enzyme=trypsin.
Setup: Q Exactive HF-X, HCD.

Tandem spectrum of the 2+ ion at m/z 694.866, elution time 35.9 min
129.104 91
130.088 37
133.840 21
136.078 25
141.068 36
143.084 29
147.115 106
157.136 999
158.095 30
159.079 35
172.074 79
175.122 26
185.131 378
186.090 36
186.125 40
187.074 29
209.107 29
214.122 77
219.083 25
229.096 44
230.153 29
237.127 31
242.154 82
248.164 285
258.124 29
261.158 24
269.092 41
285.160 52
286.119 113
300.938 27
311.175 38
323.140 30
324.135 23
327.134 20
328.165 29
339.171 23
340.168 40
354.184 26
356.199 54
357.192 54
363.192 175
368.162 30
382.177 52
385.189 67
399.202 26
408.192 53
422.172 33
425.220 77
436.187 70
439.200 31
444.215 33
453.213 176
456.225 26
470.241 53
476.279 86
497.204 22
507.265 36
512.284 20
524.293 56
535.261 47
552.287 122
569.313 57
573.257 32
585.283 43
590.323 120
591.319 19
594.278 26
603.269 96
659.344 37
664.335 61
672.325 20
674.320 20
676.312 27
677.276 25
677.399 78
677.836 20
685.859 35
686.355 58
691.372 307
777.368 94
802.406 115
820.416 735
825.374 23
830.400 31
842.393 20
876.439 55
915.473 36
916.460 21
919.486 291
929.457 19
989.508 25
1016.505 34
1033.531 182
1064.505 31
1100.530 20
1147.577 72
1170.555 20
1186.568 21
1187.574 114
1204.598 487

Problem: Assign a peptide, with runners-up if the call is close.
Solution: AIGNNVETNLDTK
How sure: 99%

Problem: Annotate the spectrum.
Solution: 129.104 = y1-H2O+ | 130.088 = y1-NH3+ | 147.115 = y1+ | 157.136 = a2+ | 172.074 = int GN | 185.131 = b2+ | 186.125 = int NV-CO | 214.122 = int NV | 229.096 = int NN | 230.153 = y2-H2O+ | 242.154 = b3+ | 248.164 = y2+ | 285.160 = int IGN | 286.119 = int GNN | 328.165 = int NNV | 339.171 = b4-NH3+ | 356.199 = b4+ | 363.192 = y3+ | 385.189 = int GNNV | 399.202 = int IGNN | 444.215 = int NVET | 453.213 = b5-NH3+ | 470.241 = b5+ | 476.279 = y4+ | 552.287 = b6-NH3+ | 569.313 = b6+ | 590.323 = y5+ | 659.344 = y12++ | 685.859 = parent-H2O++ | 686.355 = parent-NH3++ | 691.372 = y6+ | 802.406 = y7-H2O+ | 820.416 = y7+ | 919.486 = y8+ | 1016.505 = y9-NH3+ | 1033.531 = y9+ | 1147.577 = y10+ | 1187.574 = y11-NH3+ | 1204.598 = y11+

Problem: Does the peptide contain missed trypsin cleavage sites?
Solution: None were missed.

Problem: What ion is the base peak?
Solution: What appears at m/z 157.136 is a2+, namely the first 2 residues (AI), charge 1+, minus CO.

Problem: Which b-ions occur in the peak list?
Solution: b2, b3, b4, b5 and b6.